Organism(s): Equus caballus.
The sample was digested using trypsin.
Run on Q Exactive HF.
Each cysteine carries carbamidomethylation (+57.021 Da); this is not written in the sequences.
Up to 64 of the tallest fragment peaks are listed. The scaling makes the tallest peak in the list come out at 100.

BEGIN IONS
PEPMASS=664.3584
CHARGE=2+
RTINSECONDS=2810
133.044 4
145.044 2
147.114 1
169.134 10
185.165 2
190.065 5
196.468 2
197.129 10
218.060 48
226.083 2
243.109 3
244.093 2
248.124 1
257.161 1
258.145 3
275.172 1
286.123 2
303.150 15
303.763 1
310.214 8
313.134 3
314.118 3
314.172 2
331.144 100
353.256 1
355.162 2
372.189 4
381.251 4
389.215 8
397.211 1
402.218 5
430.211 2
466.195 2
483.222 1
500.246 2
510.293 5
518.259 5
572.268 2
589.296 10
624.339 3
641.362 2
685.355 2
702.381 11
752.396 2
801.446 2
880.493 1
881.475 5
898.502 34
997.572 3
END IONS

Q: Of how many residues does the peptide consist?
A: Residue count: 12.

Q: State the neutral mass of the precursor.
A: With 1.00728 as the proton mass, (m/z − 1.00728) × 2 = 1326.702 Da.

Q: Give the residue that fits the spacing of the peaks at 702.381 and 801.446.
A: The spacing comes out at 99.065. That corresponds to valine (V), residue mass 99.068.

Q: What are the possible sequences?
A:
#1 CGLVPVLAENQK - 99%

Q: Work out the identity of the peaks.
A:
a1 133.04
y1 147.11
internal-VP-CO 169.13
a2 190.07
internal-VP 197.13
b2 218.06
internal-EN-H2O 226.08
internal-NQ 243.11
internal-EN 244.09
y2-H2O 257.16
y2-NH3 258.15
y2 275.17
a3 303.15
internal-LVP 310.21
b3-H2O 313.13
internal-LAE 314.17
b3 331.14
y3-NH3 372.19
internal-PVLA 381.25
y3 389.22
a4 402.22
b4 430.21
y4-H2O 500.25
internal-PVLAE 510.29
y4 518.26
y5-NH3 572.27
y5 589.30
internal-PVLAEN 624.34
y6-NH3 685.36
y6 702.38
y7 801.45
y8-H2O 880.49
y8-NH3 881.48
y8 898.50
y9 997.57

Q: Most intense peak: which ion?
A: You are looking at b3 at m/z 331.144, which corresponds to the first 3 residues (CGL), charge 1+.

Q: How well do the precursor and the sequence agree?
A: The error is +4.3 ppm relative to the theoretical m/z of 664.3556.